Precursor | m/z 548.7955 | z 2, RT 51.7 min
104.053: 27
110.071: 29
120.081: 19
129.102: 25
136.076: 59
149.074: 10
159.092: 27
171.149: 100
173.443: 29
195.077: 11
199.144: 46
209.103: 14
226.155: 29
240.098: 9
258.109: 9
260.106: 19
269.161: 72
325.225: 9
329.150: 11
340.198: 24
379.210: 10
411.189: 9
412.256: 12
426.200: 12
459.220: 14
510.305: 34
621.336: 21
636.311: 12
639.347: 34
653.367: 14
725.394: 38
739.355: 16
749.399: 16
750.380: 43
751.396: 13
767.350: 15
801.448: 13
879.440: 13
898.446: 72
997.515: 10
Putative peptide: VVMQEGLAHI
Match confidence: secure, 99%
Precursor error: +1.6 ppm
Matched intensity: 59%
Bond coverage: 6 of 9
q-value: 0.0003
Protein match: Protein pelota homolog (PELO, Q9BRX2)
Protein positions: 140-149
Species: Homo sapiens
Neutral mass: 1095.576 Da
Stretches of unproven order: M3-Q4, G6-L7, H9-I10
Peak labels: 171.149 (a2), 898.446 (y8), 269.161 (y2), 199.144 (b2), 750.380 (y7-NH3), 510.305 (y5), 639.347 (y6), 110.071 (H immonium), 104.053 (M immonium), 340.198 (y3), 621.336 (y6-H2O), 260.106 (int. MQ), 749.399 (y7-H2O), 209.103 (int. AH), 379.210 (int. GLAH), 997.515 (y9), 258.109 (int. QE), 240.098 (int. QE-H2O)

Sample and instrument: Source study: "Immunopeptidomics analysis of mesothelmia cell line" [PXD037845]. Source organism: Homo sapiens. A protease was not used on the sample before the peptides were measured. Spectrometer: Orbitrap Fusion.